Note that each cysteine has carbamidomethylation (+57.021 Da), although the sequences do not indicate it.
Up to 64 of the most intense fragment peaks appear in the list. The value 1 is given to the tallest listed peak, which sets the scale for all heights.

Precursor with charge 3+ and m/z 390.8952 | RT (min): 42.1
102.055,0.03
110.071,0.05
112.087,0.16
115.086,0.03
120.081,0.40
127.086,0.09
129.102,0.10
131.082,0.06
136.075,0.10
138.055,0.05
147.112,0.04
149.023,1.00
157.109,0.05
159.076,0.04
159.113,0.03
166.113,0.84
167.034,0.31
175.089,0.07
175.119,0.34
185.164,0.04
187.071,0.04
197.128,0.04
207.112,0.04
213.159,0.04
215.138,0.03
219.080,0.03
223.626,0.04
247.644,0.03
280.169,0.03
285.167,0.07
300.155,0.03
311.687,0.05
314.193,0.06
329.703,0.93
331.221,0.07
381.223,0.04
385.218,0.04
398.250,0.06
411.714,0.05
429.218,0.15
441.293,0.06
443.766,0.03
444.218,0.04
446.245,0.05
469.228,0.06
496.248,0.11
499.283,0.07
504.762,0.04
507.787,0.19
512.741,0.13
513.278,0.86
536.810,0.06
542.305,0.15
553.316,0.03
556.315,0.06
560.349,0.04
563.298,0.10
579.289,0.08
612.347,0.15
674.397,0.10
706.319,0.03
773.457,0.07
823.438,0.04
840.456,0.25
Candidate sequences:
1. RQLDVLDRR	99%
Molecular formula: C48H87N19O15; Precursor error: +0.7 ppm; Bond coverage: 8 of 8; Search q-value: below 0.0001; Precursor neutral mass: 1169.664 Da
Peak identities: 329.70 y5++ | 513.28 b4 | 166.11 y2++ | 175.12 y1 | 840.46 b7 | 507.79 y8++ | 112.09 immonium R-NH3 | 429.22 y3-NH3 | 542.31 y4-NH3 | 612.35 b5 | 496.25 b4-NH3 | 285.17 b2 | 331.22 y2 | 314.19 y2-NH3 | 398.25 b3 | 157.11 y1-H2O | 446.25 y3 | 223.63 y3++ | 385.22 p-NH3+++ | 213.16 int VL | 381.22 b3-NH3 | 185.16 int VL-CO | 280.17 y4++

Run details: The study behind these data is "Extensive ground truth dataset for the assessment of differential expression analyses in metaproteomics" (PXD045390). Enzymatic digestion was performed using trypsin. Spectra were recorded on Orbitrap Exploris 480 using HCD fragmentation.